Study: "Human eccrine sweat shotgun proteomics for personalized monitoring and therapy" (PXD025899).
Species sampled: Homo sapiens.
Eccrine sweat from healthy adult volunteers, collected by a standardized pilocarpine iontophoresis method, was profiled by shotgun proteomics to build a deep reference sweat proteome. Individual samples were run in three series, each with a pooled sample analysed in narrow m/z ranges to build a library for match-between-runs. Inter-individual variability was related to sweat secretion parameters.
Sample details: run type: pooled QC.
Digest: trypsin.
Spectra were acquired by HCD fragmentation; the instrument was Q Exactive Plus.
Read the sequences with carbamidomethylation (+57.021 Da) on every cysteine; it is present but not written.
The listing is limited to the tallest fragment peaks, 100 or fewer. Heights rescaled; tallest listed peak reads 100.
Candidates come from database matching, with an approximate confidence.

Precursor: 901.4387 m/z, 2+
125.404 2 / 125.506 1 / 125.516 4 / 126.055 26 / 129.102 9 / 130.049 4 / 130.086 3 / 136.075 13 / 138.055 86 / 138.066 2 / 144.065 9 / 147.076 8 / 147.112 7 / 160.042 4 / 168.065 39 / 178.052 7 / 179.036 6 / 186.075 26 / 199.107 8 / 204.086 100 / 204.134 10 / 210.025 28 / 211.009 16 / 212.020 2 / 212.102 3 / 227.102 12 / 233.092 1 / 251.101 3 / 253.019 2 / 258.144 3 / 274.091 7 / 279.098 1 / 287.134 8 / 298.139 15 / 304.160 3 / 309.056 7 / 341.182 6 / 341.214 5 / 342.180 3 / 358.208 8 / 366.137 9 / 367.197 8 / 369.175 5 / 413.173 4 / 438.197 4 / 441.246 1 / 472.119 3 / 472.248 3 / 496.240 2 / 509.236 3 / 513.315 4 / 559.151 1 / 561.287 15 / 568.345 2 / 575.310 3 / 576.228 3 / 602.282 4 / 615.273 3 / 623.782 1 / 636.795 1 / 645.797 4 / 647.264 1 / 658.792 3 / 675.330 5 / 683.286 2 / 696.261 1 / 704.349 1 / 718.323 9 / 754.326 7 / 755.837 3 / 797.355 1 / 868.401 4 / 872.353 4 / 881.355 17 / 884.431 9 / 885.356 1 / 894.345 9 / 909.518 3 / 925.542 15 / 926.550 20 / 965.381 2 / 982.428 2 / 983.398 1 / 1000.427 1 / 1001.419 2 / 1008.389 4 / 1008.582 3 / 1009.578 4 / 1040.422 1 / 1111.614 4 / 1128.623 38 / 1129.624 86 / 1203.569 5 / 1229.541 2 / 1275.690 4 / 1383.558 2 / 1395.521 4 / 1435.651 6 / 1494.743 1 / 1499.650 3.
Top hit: LLNINPNK with an N-glycan of about 876 Da, composition not settled (prob. 90%)
Measured neutral mass: 1800.863 Da
Fragment matches:
147.11	y1
358.21	y3
472.25	y4
341.21	b3
568.35	b5
129.10	y1-18
130.09	y1-17
341.18	y3-17
138.06	ox HexNAc fragment
144.07	ox HexNAc fragment
168.07	ox HexNAc-2H2O
186.08	ox HexNAc-H2O
204.09	ox HexNAc
366.14	ox HexHexNAc
925.54	Y0
1128.62	Y1
212.10	int(NP)